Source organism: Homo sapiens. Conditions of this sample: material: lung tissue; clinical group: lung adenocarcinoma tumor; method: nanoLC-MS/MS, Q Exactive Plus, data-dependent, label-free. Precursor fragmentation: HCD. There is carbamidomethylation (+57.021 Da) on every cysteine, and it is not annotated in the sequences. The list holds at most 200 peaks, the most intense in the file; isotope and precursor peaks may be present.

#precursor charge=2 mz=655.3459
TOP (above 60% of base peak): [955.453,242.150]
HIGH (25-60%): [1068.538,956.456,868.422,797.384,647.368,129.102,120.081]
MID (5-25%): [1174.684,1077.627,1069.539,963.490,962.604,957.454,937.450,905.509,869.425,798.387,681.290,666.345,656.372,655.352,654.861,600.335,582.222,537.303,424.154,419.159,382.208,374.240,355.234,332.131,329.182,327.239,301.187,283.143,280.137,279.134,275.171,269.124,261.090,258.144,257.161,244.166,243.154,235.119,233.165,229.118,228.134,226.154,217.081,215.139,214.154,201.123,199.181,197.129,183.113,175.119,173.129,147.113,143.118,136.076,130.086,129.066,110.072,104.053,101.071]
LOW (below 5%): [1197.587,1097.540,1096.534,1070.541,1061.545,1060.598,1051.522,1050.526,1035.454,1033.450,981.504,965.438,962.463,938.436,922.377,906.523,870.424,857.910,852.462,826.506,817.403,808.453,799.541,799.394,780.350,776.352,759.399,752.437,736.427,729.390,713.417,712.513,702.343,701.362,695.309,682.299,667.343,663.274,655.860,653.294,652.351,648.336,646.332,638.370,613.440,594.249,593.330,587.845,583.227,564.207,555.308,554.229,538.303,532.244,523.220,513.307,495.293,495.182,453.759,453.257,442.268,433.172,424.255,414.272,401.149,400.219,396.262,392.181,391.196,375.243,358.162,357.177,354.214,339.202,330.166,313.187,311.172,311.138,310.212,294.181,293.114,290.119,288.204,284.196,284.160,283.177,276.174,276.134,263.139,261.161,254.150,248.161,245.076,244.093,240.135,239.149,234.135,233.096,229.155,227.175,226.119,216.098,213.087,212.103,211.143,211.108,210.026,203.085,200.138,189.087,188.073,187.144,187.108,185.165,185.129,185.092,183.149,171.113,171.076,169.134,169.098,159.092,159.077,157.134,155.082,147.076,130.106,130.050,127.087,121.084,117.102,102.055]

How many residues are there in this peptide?
Number of residues: 12.

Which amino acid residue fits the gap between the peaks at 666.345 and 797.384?
The peaks are 131.039 apart, matching methionine (M) with residue mass 131.040.

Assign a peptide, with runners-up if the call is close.
AGLLSAMEYVQK (confident)

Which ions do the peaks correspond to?
101.071 = a2, 102.055 = Imm-E, 104.053 = Imm-M, 129.066 = b2, 129.102 = y1-18, 130.086 = y1-17, 130.106 = y1-18 M+1, 136.076 = Imm-Y, 143.118 = int(GL-28), 147.113 = y1, 159.077 = int(SA), 171.113 = int(GL), 173.129 = int(LS-28), 183.113 = int(LS-18), 199.181 = int(LL-28), 200.138 = int(VQ-28), 201.123 = int(LS), 203.085 = int(AM), 214.154 = a3, 227.175 = int(LL), 228.134 = int(VQ), 233.096 = int(ME-28), 242.150 = b3, 243.154 = b3 M+1, 257.161 = y2-18, 258.144 = y2-17, 261.090 = int(ME), 263.139 = int(YV), 275.171 = y2, 276.174 = y2 M+1, 284.196 = int(GLL), 290.119 = int(SAM), 293.114 = int(EY), 327.239 = a4, 355.234 = b4, 374.240 = y3, 375.243 = y3 M+1, 391.196 = int(YVQ), 392.181 = int(EYV), 414.272 = a5, 419.159 = int(SAME), 424.154 = int(MEY), 424.255 = b5-18, 442.268 = b5, 495.293 = b6-18, 513.307 = b6, 523.220 = int(MEYV), 537.303 = y4, 538.303 = y4 M+1, 646.332 = precursor-18^2, 648.336 = y5-18, 666.345 = y5, 667.343 = y5 M+1, 797.384 = y6, 798.387 = y6 M+1, 799.394 = y6 M+2, 868.422 = y7, 869.425 = y7 M+1, 870.424 = y7 M+2, 937.450 = y8-18, 938.436 = y8-17, 955.453 = y8, 956.456 = y8 M+1, 957.454 = y8 M+2, 1050.526 = y9-18, 1051.522 = y9-18 M+1, 1068.538 = y9, 1069.539 = y9 M+1, 1070.541 = y9 M+2

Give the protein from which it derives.
Signal transducer and activator of transcription 3 (STAT3, P40763), residues 222 to 233.

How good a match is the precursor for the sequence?
Theoretical m/z 655.3447; mass error +1.9 ppm.